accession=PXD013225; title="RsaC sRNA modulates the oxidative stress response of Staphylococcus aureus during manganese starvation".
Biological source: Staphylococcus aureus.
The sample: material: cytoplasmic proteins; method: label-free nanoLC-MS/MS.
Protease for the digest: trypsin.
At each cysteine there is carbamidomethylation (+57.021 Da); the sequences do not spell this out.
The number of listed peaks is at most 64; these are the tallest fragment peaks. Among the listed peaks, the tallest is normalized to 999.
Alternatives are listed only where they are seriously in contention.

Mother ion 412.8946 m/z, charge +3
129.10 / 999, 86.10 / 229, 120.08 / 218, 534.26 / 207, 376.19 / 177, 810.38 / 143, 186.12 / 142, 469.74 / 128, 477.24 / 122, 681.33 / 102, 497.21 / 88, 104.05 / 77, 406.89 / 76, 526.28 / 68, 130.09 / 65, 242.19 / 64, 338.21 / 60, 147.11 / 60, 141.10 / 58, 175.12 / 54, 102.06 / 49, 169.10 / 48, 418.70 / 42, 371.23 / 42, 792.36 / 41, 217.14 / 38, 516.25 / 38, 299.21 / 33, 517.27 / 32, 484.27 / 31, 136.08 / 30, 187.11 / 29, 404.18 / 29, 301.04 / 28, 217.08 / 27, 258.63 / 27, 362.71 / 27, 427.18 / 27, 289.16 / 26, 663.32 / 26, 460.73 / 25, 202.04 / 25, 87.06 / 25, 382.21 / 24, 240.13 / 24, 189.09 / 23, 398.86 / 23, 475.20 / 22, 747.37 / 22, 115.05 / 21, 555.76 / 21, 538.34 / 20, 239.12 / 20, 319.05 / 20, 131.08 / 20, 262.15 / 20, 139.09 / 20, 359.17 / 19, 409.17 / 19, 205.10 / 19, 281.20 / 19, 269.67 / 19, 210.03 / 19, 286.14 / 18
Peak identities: 175.12: y1, 289.16: y2, 376.19: y3, 477.24: y4, 239.12: y4²⁺, 534.26: y5, 681.33: y6, 810.38: y7, 469.74: y8²⁺, 526.28: y9²⁺, 186.12: b2, 299.21: b3, 359.17: y3-NH3, 516.25: y5-H2O, 258.63: y5-H2O²⁺, 663.32: y6-H2O, 792.36: y7-H2O, 460.73: y8-H2O²⁺, 517.27: y9-H2O²⁺, 169.10: b2-NH3, 281.20: b3-H2O, 141.10: b3-H2O²⁺, 538.34: b5-H2O, 269.67: b5-H2O²⁺, 406.89: precursor-H2O³⁺, 189.09: int. TS, 205.10: int. FG, 242.19: int. KI, 371.23: int. IKE, 86.10: L/I immonium, 87.06: N immonium, 102.06: E immonium, 120.08: F immonium
Candidates: {"GKIKEFGTSNR": "99%"}
Matched intensity: 54% | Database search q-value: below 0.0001 | Species: Staphylococcus aureus | Observed mass: 1235.662 Da | Order taken from the database: G1-K2